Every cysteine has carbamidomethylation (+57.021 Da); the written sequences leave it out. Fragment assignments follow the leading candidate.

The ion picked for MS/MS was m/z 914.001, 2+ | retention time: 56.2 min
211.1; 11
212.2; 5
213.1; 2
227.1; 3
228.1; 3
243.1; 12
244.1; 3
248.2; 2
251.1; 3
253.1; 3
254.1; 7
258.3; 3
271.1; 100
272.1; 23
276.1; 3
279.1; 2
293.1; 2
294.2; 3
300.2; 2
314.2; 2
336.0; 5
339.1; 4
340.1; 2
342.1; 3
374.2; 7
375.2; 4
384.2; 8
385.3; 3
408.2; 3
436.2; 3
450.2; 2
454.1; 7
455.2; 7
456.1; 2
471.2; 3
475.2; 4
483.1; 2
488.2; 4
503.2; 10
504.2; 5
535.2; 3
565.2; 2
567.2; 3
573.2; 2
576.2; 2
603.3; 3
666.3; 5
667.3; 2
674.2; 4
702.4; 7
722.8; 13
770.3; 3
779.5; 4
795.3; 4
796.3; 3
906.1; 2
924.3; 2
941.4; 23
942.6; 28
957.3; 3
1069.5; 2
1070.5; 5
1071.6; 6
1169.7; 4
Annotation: 243.1 (a3), 253.1 (b3-H2O), 254.1 (b3-NH3), 271.1 (b3), 276.1 (y2), 375.2 (y3), 384.2 (b4), 385.3 (b4 iso1), 488.2 (y4), 576.2 (b6-H2O), 603.3 (y5), 722.8 (y13 2+), 941.4 (y9), 1070.5 (y10)
Putative IDs:
* NGVIPIYEPGLADLVEK 99%
Mods: none | Molecular formula: C84H135N19O26 | Monoisotopic mass: 1825.9826 Da | Backbone bonds with an ion: 8 of 16 | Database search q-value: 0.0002 | Protein match: UDP-glucose 6-dehydrogenase TuaD (tuaD, O32271) | Taxon: Bacillus subtilis | Measured neutral mass: 1825.987 Da

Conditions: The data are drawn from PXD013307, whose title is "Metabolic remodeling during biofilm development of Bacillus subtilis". This sample is of Bacillus subtilis subsp. subtilis NCIB 3610 = ATCC 6051 = DSM 10 origin. Experimental condition: strain: NCIB 3610; material: pellicle biofilm cells; time: 28 h. Proteins were proteolysed with trypsin. The technique used to fragment the peptides was HCD. Fragment m/z values are accurate only to about 0.5.